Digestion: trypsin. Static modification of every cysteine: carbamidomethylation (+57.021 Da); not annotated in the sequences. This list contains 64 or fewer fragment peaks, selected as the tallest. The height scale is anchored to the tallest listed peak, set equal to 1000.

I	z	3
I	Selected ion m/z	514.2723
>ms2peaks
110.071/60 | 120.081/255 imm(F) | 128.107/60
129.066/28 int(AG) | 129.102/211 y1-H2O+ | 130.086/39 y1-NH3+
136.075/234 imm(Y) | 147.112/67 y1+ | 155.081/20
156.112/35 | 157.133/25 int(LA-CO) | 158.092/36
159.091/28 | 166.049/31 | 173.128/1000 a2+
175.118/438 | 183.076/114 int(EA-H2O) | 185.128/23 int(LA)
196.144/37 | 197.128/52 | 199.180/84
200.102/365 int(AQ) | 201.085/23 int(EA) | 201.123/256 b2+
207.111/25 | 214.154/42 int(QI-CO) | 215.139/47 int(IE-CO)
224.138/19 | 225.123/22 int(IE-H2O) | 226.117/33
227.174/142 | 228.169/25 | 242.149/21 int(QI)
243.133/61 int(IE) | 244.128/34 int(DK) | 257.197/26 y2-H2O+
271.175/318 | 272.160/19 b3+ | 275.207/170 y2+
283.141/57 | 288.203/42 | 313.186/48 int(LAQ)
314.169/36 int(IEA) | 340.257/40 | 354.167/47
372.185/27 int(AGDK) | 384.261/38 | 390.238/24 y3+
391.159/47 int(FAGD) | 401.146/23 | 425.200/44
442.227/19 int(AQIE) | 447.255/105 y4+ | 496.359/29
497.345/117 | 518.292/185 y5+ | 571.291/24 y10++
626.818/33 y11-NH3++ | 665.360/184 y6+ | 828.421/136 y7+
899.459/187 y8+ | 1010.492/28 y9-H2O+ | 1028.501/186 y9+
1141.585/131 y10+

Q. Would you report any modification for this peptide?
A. No modifications to list.

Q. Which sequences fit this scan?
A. SLAQIEAYFAGDKK
Probability correct: 0.99

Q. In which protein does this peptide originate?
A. AAEL010348-PA (AaeL_AAEL010348, Q16TA1, Aedes aegypti), residues 501 to 514 (shared; other genes: 1).

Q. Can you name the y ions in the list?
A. y1, y2, y3, y4, y5, y6, y7, y8, y9 and y10.

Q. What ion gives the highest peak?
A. That peak, m/z 173.128, is a2+: the first 2 residues (SL), charge 1+, minus CO.